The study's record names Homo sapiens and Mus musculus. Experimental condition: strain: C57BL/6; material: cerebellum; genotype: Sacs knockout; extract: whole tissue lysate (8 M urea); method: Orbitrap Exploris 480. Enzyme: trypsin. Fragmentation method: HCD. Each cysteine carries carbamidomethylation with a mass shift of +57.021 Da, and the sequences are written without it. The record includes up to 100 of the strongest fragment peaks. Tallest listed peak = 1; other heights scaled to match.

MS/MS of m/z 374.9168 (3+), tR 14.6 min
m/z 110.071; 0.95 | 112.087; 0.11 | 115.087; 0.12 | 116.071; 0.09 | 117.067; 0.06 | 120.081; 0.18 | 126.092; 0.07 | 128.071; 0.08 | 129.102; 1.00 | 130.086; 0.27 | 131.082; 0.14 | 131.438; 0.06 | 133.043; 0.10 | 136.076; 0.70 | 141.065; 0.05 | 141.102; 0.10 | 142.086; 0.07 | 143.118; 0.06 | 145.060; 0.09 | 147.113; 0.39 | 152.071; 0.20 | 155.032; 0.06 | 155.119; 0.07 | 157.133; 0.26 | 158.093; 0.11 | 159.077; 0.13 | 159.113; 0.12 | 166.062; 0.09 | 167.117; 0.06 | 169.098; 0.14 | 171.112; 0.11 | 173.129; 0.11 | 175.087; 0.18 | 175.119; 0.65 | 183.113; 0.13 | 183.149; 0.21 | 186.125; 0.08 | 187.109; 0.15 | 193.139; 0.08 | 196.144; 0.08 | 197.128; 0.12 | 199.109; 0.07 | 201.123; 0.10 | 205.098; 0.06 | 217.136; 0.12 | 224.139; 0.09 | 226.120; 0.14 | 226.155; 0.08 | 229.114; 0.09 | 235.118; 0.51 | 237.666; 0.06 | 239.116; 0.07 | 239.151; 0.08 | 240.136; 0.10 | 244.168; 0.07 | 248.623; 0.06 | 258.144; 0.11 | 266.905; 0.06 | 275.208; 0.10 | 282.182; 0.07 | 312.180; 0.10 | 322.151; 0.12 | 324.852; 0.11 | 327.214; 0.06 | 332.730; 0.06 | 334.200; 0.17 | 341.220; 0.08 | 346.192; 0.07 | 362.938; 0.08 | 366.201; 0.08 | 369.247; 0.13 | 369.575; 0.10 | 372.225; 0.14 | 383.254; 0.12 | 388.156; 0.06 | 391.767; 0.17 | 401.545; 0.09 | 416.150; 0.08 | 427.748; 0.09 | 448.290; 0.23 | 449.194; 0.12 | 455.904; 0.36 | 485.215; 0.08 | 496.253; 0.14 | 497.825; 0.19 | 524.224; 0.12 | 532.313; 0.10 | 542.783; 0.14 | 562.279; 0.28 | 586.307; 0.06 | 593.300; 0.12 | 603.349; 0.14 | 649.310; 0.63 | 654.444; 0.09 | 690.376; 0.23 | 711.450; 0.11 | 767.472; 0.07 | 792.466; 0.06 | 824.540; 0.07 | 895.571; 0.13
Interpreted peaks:
112.087	imm. R-NH3
129.102	y1-H2O
130.086	y1-NH3
141.102	b3-H2O^2
147.113	y1
171.112	y3^2
226.155	y2-H2O
244.168	y2
282.182	b3-NH3
332.730	b6-NH3^2
341.220	y3
369.247	precursor-NH3^3
383.254	b7-NH3^2
391.767	b7^2
448.290	y8^2
497.825	y9^2
711.450	y6
824.540	y7
895.571	y8
Likeliest peptide: KVAIIRTPPK (confidence 99%)
Molecular formula: C52H95N15O12 | Calculated mass: 1121.7285 Da | Share of listed intensity explained: 23% | Cleavages seen: 7 of 9 | Precursor neutral mass: 1121.729 Da